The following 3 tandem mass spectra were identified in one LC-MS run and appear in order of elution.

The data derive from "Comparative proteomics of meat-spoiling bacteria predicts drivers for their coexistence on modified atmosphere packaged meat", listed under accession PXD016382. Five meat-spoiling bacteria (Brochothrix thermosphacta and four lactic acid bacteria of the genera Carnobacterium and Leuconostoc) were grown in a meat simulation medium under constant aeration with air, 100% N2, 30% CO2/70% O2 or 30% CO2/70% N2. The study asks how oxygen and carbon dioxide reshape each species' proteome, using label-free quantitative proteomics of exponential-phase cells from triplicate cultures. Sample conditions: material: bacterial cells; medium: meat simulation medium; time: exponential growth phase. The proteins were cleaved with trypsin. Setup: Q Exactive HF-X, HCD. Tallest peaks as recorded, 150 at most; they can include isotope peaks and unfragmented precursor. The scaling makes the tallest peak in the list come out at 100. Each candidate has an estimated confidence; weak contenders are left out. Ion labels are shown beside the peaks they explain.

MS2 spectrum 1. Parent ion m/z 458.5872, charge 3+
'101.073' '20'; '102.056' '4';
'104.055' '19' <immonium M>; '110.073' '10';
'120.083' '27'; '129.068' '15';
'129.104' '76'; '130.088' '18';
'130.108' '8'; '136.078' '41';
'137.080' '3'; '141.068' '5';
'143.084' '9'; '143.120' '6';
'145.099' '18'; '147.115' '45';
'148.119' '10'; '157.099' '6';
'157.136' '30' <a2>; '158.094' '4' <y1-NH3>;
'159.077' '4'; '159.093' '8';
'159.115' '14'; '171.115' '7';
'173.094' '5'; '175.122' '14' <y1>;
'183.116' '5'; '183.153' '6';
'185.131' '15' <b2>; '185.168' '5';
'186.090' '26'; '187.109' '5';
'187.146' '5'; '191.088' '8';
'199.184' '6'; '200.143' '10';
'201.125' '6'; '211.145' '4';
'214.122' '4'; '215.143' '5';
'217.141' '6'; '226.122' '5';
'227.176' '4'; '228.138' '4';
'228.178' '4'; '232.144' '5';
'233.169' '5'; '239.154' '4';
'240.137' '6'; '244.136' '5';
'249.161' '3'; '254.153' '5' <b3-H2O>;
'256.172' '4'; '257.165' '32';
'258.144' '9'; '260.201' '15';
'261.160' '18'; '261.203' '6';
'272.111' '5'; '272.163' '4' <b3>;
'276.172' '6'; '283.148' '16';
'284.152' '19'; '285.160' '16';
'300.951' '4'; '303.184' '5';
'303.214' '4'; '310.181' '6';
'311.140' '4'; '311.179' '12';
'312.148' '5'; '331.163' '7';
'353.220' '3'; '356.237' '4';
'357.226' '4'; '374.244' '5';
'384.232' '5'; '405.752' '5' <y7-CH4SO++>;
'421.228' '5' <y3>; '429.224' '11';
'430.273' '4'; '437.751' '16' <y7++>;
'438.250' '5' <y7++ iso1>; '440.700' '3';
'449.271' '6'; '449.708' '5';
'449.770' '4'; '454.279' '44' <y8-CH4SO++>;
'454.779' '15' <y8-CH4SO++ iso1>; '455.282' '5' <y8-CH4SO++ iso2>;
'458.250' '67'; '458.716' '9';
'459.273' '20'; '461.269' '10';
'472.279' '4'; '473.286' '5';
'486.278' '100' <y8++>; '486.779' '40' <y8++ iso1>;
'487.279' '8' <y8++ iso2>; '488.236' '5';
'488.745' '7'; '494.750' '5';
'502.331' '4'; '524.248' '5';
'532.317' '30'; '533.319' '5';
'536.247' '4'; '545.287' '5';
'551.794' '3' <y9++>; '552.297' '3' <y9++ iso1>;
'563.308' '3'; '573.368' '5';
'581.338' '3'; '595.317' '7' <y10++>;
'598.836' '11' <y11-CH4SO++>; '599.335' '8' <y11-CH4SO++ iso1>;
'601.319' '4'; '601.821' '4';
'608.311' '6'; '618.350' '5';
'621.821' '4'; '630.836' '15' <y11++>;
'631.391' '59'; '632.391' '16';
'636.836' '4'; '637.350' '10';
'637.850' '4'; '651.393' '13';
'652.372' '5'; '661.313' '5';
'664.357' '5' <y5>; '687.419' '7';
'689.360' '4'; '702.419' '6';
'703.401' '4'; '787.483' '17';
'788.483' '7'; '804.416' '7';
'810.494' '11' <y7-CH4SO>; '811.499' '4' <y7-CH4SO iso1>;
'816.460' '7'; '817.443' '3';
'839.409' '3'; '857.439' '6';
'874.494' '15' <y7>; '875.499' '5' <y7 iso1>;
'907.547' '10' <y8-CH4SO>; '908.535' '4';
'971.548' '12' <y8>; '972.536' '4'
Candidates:
  IASMPPLKDVM[+15.9949]R (confidence 99%)
Precursor error: +13.9 ppm | Precursor neutral mass: 1372.740 Da

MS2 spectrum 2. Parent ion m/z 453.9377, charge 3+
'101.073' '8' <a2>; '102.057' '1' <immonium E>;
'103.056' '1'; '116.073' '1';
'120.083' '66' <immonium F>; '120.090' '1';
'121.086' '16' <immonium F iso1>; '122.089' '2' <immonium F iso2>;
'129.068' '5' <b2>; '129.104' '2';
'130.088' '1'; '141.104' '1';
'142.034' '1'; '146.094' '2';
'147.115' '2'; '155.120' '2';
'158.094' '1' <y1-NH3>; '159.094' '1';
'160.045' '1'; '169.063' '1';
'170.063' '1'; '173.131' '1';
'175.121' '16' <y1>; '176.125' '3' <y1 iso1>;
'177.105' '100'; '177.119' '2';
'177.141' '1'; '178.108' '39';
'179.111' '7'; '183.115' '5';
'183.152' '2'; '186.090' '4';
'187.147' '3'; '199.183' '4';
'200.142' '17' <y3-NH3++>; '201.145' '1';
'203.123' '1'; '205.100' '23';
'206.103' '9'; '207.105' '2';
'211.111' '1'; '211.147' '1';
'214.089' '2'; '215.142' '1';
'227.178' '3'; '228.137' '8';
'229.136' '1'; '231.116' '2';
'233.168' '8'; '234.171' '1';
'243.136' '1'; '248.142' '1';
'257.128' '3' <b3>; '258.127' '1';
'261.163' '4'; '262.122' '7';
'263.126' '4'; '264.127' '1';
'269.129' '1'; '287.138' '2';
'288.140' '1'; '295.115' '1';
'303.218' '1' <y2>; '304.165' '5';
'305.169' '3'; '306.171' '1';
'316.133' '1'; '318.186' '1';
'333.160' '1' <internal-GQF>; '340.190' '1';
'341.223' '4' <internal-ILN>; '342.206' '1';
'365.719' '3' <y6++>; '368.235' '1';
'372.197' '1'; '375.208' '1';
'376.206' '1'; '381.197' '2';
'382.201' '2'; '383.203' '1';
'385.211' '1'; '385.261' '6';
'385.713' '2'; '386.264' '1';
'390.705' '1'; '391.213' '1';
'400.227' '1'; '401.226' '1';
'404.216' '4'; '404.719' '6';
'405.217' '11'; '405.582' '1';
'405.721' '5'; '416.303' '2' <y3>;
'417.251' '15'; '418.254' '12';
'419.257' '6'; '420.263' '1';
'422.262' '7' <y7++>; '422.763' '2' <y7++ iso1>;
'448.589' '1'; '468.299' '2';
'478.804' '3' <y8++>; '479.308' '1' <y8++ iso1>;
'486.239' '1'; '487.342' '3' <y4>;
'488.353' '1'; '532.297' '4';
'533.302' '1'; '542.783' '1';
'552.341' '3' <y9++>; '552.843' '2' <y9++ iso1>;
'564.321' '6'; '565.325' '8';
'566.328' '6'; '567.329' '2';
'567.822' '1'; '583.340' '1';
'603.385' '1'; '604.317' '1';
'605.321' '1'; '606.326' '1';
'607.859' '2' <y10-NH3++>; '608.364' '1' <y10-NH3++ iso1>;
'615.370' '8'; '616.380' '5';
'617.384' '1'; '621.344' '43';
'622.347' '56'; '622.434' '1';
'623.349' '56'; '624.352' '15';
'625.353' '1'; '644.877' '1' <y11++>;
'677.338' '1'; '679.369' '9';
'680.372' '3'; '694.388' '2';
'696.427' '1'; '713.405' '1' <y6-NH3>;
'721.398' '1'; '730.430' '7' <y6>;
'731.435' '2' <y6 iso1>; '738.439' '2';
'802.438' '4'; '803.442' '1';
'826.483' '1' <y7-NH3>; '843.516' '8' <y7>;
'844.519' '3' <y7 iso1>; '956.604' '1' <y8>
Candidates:
  AGQFILNEALKR (confidence 99%)
Precursor error: +17.8 ppm | Precursor neutral mass: 1358.791 Da

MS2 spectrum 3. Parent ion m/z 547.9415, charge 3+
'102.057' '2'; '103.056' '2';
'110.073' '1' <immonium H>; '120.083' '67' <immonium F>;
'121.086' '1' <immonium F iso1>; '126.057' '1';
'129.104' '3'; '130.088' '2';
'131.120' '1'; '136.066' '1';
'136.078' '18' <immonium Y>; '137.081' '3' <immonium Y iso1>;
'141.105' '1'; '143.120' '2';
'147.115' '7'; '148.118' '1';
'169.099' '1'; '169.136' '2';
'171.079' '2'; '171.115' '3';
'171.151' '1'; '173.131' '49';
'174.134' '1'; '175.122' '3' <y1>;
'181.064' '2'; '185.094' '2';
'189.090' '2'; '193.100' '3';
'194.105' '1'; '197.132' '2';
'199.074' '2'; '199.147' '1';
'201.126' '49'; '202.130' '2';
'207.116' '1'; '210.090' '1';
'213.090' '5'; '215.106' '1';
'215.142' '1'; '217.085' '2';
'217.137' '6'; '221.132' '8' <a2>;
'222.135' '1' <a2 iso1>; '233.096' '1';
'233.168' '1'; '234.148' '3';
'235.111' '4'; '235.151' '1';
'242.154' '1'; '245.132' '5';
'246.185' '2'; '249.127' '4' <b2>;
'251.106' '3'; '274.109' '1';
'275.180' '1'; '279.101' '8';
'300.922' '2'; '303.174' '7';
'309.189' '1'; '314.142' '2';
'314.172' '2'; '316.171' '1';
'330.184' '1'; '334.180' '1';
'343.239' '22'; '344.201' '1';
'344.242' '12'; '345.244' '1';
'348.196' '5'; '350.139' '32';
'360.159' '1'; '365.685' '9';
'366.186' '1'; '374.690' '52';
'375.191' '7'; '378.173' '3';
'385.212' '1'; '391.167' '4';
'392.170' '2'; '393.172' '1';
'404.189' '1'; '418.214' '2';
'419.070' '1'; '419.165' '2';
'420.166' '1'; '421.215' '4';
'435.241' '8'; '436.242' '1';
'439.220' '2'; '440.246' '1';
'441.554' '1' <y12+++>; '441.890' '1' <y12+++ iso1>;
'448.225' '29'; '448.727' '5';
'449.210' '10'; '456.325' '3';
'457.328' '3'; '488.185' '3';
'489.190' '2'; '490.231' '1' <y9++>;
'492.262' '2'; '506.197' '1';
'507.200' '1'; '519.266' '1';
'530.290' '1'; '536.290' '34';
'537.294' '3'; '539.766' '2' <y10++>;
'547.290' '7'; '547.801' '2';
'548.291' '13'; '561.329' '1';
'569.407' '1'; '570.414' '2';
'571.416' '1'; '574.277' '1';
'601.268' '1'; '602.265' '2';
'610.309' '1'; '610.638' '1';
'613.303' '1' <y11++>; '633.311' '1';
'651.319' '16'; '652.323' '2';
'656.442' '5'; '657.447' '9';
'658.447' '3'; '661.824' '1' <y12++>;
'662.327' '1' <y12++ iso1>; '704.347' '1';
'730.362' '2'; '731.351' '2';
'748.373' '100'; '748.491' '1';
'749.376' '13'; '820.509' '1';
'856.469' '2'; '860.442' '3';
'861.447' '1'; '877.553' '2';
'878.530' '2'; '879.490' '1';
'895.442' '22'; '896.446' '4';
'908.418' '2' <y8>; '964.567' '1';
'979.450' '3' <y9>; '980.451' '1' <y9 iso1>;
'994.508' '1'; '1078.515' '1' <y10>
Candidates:
  TFAPFVAGASHMSYR (confidence 90%)
Precursor error: +15.6 ppm | Precursor neutral mass: 1640.803 Da
Probable second peptide in the scan: SLFPDTPYR [z=2] - b2 (201.126) | b3 (348.196) | y3 (435.241) | y4 (536.290) | y5 (651.319) | y6 (748.373) | y7 (895.442)